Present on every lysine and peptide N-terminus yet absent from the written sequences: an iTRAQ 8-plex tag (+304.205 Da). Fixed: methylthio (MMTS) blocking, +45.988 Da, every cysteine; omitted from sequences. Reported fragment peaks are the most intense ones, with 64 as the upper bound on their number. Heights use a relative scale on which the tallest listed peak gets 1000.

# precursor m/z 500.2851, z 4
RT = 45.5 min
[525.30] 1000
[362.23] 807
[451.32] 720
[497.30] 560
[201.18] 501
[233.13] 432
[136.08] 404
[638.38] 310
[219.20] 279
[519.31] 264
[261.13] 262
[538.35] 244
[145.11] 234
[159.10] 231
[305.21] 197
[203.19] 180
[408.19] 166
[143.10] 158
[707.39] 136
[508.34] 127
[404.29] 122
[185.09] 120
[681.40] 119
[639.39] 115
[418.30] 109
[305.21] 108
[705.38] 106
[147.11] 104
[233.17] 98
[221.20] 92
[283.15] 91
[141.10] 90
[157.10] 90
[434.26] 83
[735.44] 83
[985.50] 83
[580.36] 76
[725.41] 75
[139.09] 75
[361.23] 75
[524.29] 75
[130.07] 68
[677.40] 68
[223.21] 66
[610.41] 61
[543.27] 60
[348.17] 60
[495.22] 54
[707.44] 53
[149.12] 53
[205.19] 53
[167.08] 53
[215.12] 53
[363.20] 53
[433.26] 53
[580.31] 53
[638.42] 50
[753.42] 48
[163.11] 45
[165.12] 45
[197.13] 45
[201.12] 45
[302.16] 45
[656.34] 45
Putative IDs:
- GYISPYFINTSK: high, 99%
Molecular formula: C80[13C]14H144N20[15N]2O25 | Calculated mass: 1997.1083 Da | Error: +1.5 ppm | Intensity explained: 50% | Bonds covered: 7 of 11 | Protein: 60 kDa heat shock protein, mitochondrial (HSPD1, P10809) | Location: 222-233 | Organism: Homo sapiens | Stretches of unproven order: P5-N9
Assignments:
b2: 525.30
b1: 362.23
y1: 451.32
a2: 497.30
imm. Y: 136.08
b3: 638.38
y2: 538.35
intact tag: 305.21
int PYF: 408.19
b4-18: 707.39
int SP: 185.09
y3: 639.39
int SP-28: 157.10
y4-18: 735.44
b4: 725.41
int SPYF: 495.22
int SP-18: 167.08
y7-17^2: 580.31
int IS: 201.12

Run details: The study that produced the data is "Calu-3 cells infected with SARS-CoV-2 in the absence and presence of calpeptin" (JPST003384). Sample from Homo sapiens. Experimental condition: strain: Calu-3; material: cells. Proteins were cut into peptides with trypsin. MS/MS acquired on TripleTOF 5600.